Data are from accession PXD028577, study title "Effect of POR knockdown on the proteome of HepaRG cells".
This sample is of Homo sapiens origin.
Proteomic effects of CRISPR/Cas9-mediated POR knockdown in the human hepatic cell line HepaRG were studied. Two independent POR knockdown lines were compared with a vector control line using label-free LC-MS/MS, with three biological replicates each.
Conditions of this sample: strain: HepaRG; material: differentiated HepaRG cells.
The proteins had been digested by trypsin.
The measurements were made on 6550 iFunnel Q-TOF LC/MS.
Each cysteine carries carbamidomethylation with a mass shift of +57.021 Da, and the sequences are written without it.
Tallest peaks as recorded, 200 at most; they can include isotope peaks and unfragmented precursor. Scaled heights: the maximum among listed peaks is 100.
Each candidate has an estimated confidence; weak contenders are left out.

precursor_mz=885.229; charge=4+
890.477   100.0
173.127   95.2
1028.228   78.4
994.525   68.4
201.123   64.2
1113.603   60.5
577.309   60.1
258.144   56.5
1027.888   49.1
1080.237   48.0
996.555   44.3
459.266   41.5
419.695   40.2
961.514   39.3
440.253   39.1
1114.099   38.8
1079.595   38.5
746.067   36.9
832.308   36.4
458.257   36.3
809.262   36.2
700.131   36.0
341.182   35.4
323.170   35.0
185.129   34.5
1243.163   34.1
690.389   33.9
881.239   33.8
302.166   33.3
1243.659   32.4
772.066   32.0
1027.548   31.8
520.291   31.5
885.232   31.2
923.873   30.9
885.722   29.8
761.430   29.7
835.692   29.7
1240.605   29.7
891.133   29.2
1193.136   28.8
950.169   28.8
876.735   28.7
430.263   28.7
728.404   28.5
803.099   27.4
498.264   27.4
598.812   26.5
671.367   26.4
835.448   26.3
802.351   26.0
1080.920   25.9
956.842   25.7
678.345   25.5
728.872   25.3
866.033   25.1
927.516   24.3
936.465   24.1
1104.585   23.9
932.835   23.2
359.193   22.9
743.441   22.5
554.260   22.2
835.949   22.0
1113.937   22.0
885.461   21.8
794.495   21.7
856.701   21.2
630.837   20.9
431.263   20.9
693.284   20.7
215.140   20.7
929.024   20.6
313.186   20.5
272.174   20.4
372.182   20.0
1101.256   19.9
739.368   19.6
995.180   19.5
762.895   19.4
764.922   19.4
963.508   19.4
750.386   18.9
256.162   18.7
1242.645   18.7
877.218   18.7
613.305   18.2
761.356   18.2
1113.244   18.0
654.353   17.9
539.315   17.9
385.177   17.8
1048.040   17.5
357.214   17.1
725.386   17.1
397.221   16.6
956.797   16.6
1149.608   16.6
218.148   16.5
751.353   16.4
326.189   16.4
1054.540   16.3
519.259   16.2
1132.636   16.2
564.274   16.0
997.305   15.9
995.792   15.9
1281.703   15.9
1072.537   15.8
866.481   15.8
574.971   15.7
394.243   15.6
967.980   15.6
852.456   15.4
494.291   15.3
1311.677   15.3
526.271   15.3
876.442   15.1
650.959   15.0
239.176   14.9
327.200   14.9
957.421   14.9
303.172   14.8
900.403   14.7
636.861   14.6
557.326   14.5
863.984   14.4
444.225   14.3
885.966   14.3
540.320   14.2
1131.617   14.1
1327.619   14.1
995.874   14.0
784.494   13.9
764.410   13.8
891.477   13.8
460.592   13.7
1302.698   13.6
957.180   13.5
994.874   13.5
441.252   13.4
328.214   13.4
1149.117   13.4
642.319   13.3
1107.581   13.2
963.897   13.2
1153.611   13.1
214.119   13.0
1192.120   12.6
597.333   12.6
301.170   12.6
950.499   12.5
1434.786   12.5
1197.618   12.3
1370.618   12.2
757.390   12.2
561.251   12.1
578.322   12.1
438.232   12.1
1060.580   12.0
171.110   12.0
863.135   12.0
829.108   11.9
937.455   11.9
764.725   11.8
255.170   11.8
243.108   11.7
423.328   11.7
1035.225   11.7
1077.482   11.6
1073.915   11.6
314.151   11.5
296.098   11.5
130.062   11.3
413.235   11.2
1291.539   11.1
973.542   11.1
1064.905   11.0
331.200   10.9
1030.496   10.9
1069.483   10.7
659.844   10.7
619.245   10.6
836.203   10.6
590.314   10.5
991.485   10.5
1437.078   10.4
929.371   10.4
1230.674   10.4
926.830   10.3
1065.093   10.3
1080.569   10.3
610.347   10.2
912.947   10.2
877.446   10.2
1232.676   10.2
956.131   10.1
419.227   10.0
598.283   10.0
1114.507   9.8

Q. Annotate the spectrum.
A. 520.291 = y4, 577.309 = y5, 690.389 = y6, 761.430 = y7, 890.477 = y8, 961.514 = y9, 1131.617 = y11, 764.410 = y14++, 1192.120 = y22++, 866.481 = y24+++, 932.835 = y26+++, 994.525 = y28+++, 1027.548 = y29+++, 1060.580 = y30+++, 1079.595 = y31+++, 1113.244 = y32+++, 201.123 = b2, 302.166 = b3, 359.193 = b4, 458.257 = b5, 557.326 = b6, 671.367 = b7, 1242.645 = b13, 1054.540 = b21++, 803.099 = b23+++, 950.169 = b28+++, 1113.603 = y11-H2O, 1104.585 = y20-NH3++, 341.182 = b4-H2O, 440.253 = b5-H2O, 539.315 = b6-H2O, 654.353 = b7-NH3, 725.386 = b8-NH3, 852.456 = b9-H2O, 173.127 = a2, 331.200 = a4, 430.263 = a5, 885.232 = parent++++, 258.144 = int(TGV), 313.186 = int(VVN), 327.200 = int(TKP), 357.214 = int(TGVV), 397.221 = int(PWI), 303.172 = b3 M+1, 441.252 = b5-H2O M+1, 891.477 = y8 M+1, 950.499 = b28+++ M+1, 1027.888 = y29+++ M+1, 1028.228 = y29+++ M+2

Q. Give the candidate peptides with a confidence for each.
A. SLTGVVNAQALTSAFSPHTKPWIGLAEALGTLMR
Assignment confidence: firm

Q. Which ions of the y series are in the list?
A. y4, y5, y6, y7, y8, y9, y11, y14, y22, y24, y26, y28, y29, y30, y31 and y32.

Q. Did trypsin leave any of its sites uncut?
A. None present.

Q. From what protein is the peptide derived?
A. D-3-phosphoglycerate dehydrogenase (PHGDH, O43175), residues 311 to 344.